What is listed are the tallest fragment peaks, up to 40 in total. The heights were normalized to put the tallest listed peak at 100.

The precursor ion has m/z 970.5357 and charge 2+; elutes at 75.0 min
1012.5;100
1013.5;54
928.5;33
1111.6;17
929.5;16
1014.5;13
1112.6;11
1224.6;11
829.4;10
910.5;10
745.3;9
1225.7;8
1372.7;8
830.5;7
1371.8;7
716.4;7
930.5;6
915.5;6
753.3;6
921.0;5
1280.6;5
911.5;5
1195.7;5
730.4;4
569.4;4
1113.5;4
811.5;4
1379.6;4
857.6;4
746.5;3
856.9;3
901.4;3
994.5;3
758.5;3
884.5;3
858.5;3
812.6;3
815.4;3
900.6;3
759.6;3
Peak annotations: {"745.3": "y8", "915.5": "y10", "1012.5": "y11", "1111.6": "y12", "1224.6": "y13", "1371.8": "y14", "716.4": "b6", "829.4": "b7", "928.5": "b8", "1195.7": "b11", "994.5": "y11-H2O", "811.5": "b7-H2O", "910.5": "b8-H2O", "900.6": "a8", "746.5": "y8 isotope", "929.5": "b8 isotope", "1013.5": "y11 isotope", "1112.6": "y12 isotope", "1225.7": "y13 isotope"}
Putative peptide: APTLWFLVPGIGAQGGDLK (prob. 90%)
Bond coverage: 6 of 18
Observed mass: 1939.057 Da
Order taken from the database: A1-W5, G10-I11, G12-K19

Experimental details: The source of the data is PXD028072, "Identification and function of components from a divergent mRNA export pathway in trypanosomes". The biological material was derived from Trypanosoma cruzi Dm28c. The study looks for protein interactors of the mRNA export factors TcSub2 and TceIF4AIII in Trypanosoma cruzi, to find new parts of the trypanosome mRNA maturation and export machinery. Each bait purification is paired with a wild-type control purification. Experimental condition: strain: Dm28c; treatment: pull-down bait TcSub2. Proteins were cut into peptides with trypsin. The spectra were recorded on LTQ Orbitrap XL ETD. The fragment scans are low resolution (about ±0.5 m/z).